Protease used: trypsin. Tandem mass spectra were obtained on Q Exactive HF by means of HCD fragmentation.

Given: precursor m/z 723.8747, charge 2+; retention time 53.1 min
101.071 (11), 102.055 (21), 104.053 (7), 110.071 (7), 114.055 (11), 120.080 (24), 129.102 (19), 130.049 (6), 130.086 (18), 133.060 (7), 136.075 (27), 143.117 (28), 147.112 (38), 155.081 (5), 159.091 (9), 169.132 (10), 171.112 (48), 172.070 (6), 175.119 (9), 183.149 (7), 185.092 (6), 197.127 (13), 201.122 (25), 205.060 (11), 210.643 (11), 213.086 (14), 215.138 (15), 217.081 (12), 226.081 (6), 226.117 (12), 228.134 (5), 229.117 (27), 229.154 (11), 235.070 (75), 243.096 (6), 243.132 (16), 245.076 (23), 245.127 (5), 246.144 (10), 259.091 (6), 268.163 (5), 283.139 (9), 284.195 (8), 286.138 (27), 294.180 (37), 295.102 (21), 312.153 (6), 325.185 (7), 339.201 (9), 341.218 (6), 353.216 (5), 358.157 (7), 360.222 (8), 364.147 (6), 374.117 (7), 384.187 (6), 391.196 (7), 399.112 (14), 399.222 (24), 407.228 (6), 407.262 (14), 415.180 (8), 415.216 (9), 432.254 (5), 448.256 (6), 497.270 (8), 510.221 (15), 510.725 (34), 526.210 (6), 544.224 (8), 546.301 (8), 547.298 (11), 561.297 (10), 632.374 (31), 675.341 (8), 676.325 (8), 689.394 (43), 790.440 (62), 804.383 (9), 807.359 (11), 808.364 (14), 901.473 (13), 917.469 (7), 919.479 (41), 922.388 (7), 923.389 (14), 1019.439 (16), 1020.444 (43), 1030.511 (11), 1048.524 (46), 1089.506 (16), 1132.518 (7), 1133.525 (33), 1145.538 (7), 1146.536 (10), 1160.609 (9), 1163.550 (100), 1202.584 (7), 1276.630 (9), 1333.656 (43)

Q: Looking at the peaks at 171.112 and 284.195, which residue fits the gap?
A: Gap 113.083: leucine or isoleucine (L/I), residue mass 113.084.

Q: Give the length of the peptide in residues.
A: Residues: 13.

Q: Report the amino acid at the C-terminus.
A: Lysine, K.

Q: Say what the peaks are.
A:
147.11	y1+
294.18	y2+
407.26	y3+
632.37	y5+
689.39	y6+
790.44	y7+
919.48	y8+
1048.52	y9+
1163.55	y10+
1276.63	y11+
1333.66	y12+
171.11	b2+
284.20	b3+
399.22	b4+
129.10	y1-H2O+
130.09	y1-NH3+
901.47	y8-H2O+
1030.51	y9-H2O+
1145.54	y10-H2O+
143.12	a2+
155.08	internal GP
201.12	internal ID-CO
217.08	internal DE-CO
226.12	internal PQ
229.12	internal ID
245.08	internal DE
259.09	internal EE
283.14	internal GPQ
286.14	internal GID
339.20	internal PQL
358.16	internal IDE
374.12	internal DEE
384.19	internal TGPQ
415.18	internal GIDE
101.07	immonium Q
102.06	immonium E
120.08	immonium F
1146.54	y10-H2O+ iso1

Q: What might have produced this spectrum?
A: IGIDEETGPQLFK (confidence 99%)

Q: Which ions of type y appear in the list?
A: y1, y2, y3, y5, y6, y7, y8, y9, y10, y11 and y12.

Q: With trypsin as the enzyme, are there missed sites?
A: Missed cleavages: none.

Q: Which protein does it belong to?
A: Proteasome subunit alpha type (LOC116294897, A0A6P8HSN0, Actinia tenebrosa), residues 141 to 153.